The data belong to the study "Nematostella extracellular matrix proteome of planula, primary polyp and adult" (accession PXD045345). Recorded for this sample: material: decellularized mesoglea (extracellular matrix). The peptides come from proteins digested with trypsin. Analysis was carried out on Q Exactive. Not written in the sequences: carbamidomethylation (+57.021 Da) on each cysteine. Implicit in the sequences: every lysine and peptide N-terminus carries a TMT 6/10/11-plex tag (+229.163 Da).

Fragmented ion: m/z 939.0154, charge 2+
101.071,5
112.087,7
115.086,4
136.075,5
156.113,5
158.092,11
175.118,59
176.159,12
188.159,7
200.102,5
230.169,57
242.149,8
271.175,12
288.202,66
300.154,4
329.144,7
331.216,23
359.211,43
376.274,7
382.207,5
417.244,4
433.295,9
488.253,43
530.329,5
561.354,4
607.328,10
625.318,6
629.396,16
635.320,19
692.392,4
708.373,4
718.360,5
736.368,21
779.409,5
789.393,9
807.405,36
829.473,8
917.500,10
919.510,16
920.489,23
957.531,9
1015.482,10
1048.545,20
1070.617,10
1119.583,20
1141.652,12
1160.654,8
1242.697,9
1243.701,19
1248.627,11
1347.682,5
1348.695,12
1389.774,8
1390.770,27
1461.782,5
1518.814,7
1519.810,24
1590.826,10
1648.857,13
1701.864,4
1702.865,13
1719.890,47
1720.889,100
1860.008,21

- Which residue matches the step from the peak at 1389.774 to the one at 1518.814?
  The match is glutamate (E): gap 129.040, residue mass 129.043.

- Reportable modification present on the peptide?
  No, none to report.

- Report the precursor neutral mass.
  1876.016 Da, calculated as (m/z − 1.00728) × 2.

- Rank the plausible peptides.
  EEFTALQAEVLELR (near certain)

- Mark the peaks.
  101.071 = Q immonium; 112.087 = R-NH3 immonium; 158.092 = y1-NH3; 175.118 = y1; 200.102 = internal QA; 230.169 = tag ion; 242.149 = internal LQ; 271.175 = y2-NH3; 288.202 = y2; 300.154 = internal AEV; 329.144 = internal QAE; 331.216 = a1; 359.211 = b1; 417.244 = y3; 488.253 = b2; 530.329 = y4; 607.328 = a3; 629.396 = y5; 635.320 = b3; 708.373 = a4; 718.360 = b4-H2O; 736.368 = b4; 779.409 = a5; 789.393 = b5-H2O; 807.405 = b5; 829.473 = y7; 920.489 = b6; 957.531 = y8; 1048.545 = b7; 1070.617 = y9; 1119.583 = b8; 1141.652 = y10; 1242.697 = y11; 1248.627 = b9; 1347.682 = b10; 1389.774 = y12; 1518.814 = y13

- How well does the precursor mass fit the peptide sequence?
  The expected m/z is 939.0145, making the error +0.9 ppm.

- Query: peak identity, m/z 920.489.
  The peak at m/z 920.489 is assigned to b6, which represents the first 6 residues (EEFTAL), charge 1+.

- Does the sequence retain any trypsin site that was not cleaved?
  None.